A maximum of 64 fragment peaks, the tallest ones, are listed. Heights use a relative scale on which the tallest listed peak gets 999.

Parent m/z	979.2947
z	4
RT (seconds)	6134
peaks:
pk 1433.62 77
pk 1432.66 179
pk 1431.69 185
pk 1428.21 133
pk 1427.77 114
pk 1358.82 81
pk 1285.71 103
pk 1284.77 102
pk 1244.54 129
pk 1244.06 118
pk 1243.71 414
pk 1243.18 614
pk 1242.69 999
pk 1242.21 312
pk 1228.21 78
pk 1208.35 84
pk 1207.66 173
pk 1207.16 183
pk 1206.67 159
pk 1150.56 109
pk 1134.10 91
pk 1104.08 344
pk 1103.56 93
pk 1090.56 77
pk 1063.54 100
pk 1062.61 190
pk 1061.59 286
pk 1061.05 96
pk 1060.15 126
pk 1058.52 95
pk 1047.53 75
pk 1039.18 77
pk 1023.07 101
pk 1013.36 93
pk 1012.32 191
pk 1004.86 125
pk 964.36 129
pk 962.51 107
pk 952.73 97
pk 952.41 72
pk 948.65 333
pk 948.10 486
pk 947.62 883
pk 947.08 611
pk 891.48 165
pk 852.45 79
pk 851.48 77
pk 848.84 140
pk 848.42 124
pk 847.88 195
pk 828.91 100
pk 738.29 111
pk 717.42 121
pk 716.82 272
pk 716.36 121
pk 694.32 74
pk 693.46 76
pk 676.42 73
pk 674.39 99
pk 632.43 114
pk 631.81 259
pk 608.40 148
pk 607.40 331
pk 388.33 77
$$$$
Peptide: [TMTpro]-SAVLSEPVLFLK[TMTpro]PSTAYAPEGSPILMPAYTR (very likely)
PTMs: a TMTpro tag on the N-terminus and a TMTpro tag on K12 | Calculated mass: 3913.1560 Da | Mass error: -1.6 ppm | Share of listed intensity explained: 33% | Bond coverage: 10 of 30 | Precursor neutral mass: 3913.150 Da
What each peak is: 1242.69 is b18++ | 947.08 is b12++ | 607.40 is y5 | 1061.59 is y9 | 1062.61 is y9 M+1 | 1431.69 is y13 | 1207.16 is b17++ | 1432.66 is y13 M+1 | 891.48 is b6 | 608.40 is y5 M+1 | 964.36 is y8 | 716.36 is y13++ | 1427.77 is b22++ | 738.29 is y6 | 1039.18 is b14++ | 851.48 is y7

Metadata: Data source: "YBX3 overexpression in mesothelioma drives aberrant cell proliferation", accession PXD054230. Organism of origin: Homo sapiens. The sample: material: cultured cells; mixed conditions: mesothelioma patient-derived cell lines 7T, 8T, 13T and healthy primary control cells. Proteolytic enzyme: trypsin. Acquisition details: instrument Orbitrap Fusion Lumos, fragmentation CID. MS2 resolution: low (0.5 m/z tolerance).